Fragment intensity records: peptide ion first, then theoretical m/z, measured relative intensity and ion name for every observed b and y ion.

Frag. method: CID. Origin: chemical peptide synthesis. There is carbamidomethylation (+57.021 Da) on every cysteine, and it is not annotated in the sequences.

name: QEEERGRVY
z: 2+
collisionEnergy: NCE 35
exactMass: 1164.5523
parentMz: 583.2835
masses: [182.0812,258.1085,281.1496,325.6903,387.1510,390.2116,437.2507,443.2123,454.7329,492.7465,494.2722,516.1936,519.2542,650.3733,672.2947,729.3162,779.4158,908.4584]
heights: [4,2,7,32,3,85,5,59,92,100,41,4,8,24,5,2,11,3]
ann: ["y1","b2","y2","y5 2+","b3","y6 2+","y3","b7 2+","y7 2+","b8 2+","y4","b4","y8 2+","y5","b5","b6","y6","y7"]

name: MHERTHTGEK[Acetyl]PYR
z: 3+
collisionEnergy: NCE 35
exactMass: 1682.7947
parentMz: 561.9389
masses: [175.1190,269.1067,396.2060,396.6821,398.1493,435.2350,446.7298,475.7167,515.2593,540.2380,554.2504,605.3406,625.2908,643.8336,655.2980,673.8171,708.3549,734.3832,755.3488,776.8844,791.4046,792.3570,892.4523,893.4047]
heights: [2,25,12,5,11,24,28,9,5,32,5,19,22,28,3,2,100,8,7,48,31,33,19,9]
ann: ["y1","b2","y6 2+","b6 2+","b3","y3","y7 2+","b8 2+","y8 2+","b9 2+","b4","y4","b10 2+","y10 2+","b5","b11 2+","y11 2+","y5","b12 2+","y12 2+","y6","b6","y7","b7"]

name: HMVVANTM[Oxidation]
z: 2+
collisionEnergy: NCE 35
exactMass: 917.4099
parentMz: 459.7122
masses: [166.0532,267.1009,269.1067,326.6654,368.1751,377.1892,381.1439,467.2435,538.2806,551.2494,650.3178,652.3235,753.3712]
heights: [57,76,9,21,23,17,32,47,47,15,3,97,100]
ann: ["y1","y2","b2","b6 2+","b3","b7 2+","y3","b4","b5","y5","y6","b6","b7"]

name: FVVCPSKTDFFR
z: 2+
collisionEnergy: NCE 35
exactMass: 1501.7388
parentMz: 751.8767
masses: [247.1441,322.1874,346.2125,407.2163,450.7323,469.2558,499.2587,506.2432,579.2740,584.2827,628.8082,678.3425,685.3304,690.3279,813.4254,900.4574,919.4706,997.5101,1034.4976,1157.5408,1256.6093,1328.6344]
heights: [8,1,6,9,1,25,16,4,42,5,46,8,13,3,4,6,1,100,24,21,13,2]
ann: ["b2","y2","b3","y6 2+","y7 2+","y3","y8 2+","b4","y9 2+","y4","y10 2+","y11 2+","y5","b6","y6","y7","b8","y8","b9","y9","y10","b11"]

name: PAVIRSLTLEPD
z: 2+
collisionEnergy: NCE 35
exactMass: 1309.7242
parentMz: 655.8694
masses: [231.0975,360.1401,476.3029,537.3508,540.8242,574.2719,589.3506,624.3828,737.4669,838.5145,930.4891,951.5986,1043.5731,1080.6411,1142.6416]
heights: [32,4,2,4,22,5,12,2,13,7,2,28,2,100,2]
ann: ["y2","y3","b9 2+","b5","b10 2+","y5","b11 2+","b6","b7","b8","y8","b9","y9","b10","y10"]

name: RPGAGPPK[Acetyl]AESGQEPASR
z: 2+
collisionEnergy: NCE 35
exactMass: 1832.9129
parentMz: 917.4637
masses: [311.1826,333.1881,382.2197,430.2408,439.2412,480.7227,502.2696,536.2939,545.7856,559.2834,601.2940,687.3420,698.3468,702.8469,726.8575,744.3635,762.3761,786.8919,803.4523,830.4079,831.3955,839.4132,874.4894,960.4381,1003.5320,1031.4752,1090.5640,1147.5854,1201.5808,1275.6440,1298.6335,1395.6863,1404.6866,1452.7078,1501.7394,1523.7449,1572.7765,1580.7664,1659.8085,1677.8191]
heights: [1,2,4,78,5,1,1,2,1,4,3,3,6,2,6,9,1,5,8,3,66,9,12,5,42,6,8,5,3,14,3,11,100,7,1,5,1,36,9,15]
ann: ["b3","y3","b4","y4","b5","y9 2+","b10 2+","b6","b11 2+","y5","y11 2+","y6","y13 2+","b14 2+","y14 2+","y7","y15 2+","b16 2+","b8","b17 2+","y8","y17 2+","b9","y9","b10","y10","b11","b12","y11","b13","y12","y13","b14","y14","b15","y15","b16","y16","b17","y17"]

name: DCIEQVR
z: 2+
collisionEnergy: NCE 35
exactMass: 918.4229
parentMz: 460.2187
masses: [175.1190,274.1874,276.0649,389.1489,402.2459,518.1915,531.2885,644.3726,646.2501,745.3185]
heights: [10,13,51,20,23,10,83,100,6,11]
ann: ["y1","y2","b2","b3","y3","b4","y4","y5","b5","b6"]

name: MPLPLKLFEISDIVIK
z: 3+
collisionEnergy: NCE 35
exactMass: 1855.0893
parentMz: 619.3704
masses: [229.1005,260.1969,294.1918,340.7118,342.1846,359.2653,394.2498,397.2538,439.2374,458.7711,470.7881,472.3493,532.3054,535.3094,552.3214,587.3763,588.8474,591.8514,635.3674,652.8948,674.4083,680.4164,692.8809,709.4369,749.4229,757.9633,787.4924,793.5004,798.9571,814.5053,855.4991,863.0317,916.5350,940.5688,1063.6034,1069.6115]
heights: [2,18,24,9,5,16,10,8,3,10,30,15,23,99,4,39,22,100,26,2,57,15,5,3,22,19,51,31,51,40,43,10,16,4,5,6]
ann: ["b2","y2","y5 2+","b6 2+","b3","y3","y7 2+","b7 2+","b4","y8 2+","b8 2+","y4","y9 2+","b9 2+","b5","y5","y10 2+","b10 2+","b11 2+","y11 2+","y6","b6","b12 2+","y12 2+","b13 2+","y13 2+","y7","b7","b14 2+","y14 2+","b15 2+","y15 2+","y8","b8","y9","b9"]

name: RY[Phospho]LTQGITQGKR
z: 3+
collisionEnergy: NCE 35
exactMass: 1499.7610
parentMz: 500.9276
masses: [175.1190,200.5727,244.6506,257.1147,295.1745,303.2139,307.6385,351.7165,360.2354,371.6678,380.2272,400.1381,444.2565,456.7206,488.2939,494.7803,507.2444,513.2221,551.3224,571.2737,589.3416,599.7844,614.2698,663.8319,672.8372,702.4257,742.3284,759.4471,799.3499,887.5057,912.4339]
heights: [11,2,5,2,20,4,9,10,19,7,15,28,25,17,41,100,2,11,2,7,91,3,13,8,4,7,17,30,39,2,11]
ann: ["y1","b2 2+","y4 2+","b3 2+","y5 2+","y2","b4 2+","y6 2+","y3","b5 2+","y7 2+","b2","y8 2+","b7 2+","y4","y9 2+","b8 2+","b3","y10 2+","b9 2+","y5","b10 2+","b4","b11 2+","y11 2+","y6","b5","y7","b6","y8","b7"]

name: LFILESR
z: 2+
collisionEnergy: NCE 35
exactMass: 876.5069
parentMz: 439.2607
masses: [261.1598,262.1510,309.1845,374.2438,391.1936,487.3279,504.2776,616.3705,617.3617,764.4301]
heights: [54,11,4,20,16,8,36,5,100,4]
ann: ["b2","y2","y5 2+","b3","y3","b4","y4","b5","y5","y6"]

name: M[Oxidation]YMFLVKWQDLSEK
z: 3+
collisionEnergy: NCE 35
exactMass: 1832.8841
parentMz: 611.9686
masses: [276.1554,311.1060,360.1821,363.1874,442.1465,453.2218,476.2715,517.2693,558.2745,566.8035,589.2149,591.2985,623.3455,679.8172,696.8797,702.2990,719.3570,762.4000,801.3674,843.9316,905.4363,929.4623,1033.5312]
heights: [2,14,2,3,17,5,12,20,5,28,9,47,16,5,77,5,6,100,8,20,9,2,2]
ann: ["y2","b2","y6 2+","y3","b3","y7 2+","y4","y8 2+","b8 2+","y9 2+","b4","y5","y10 2+","b10 2+","y11 2+","b5","y6","y12 2+","b6","y13 2+","y7","b7","y8"]

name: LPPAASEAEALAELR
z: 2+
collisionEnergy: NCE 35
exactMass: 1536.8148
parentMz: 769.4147
masses: [288.2030,379.2340,417.2456,450.2711,488.2827,537.3031,601.3668,664.3463,666.3457,672.4039,712.8726,737.3828,801.4465,866.4254,872.4836,937.4625,1001.5262,1050.5466,1088.5582,1121.5837,1159.5953,1230.6324,1250.6263,1327.6852]
heights: [4,2,3,5,6,1,5,28,5,6,100,4,7,3,11,4,6,5,16,3,8,3,2,41]
ann: ["y2","b4","y3","b5","y4","b6","y5","y13 2+","b7","y6","y14 2+","b8","y7","b9","y8","b10","y9","b11","y10","b12","y11","y12","b13","y13"]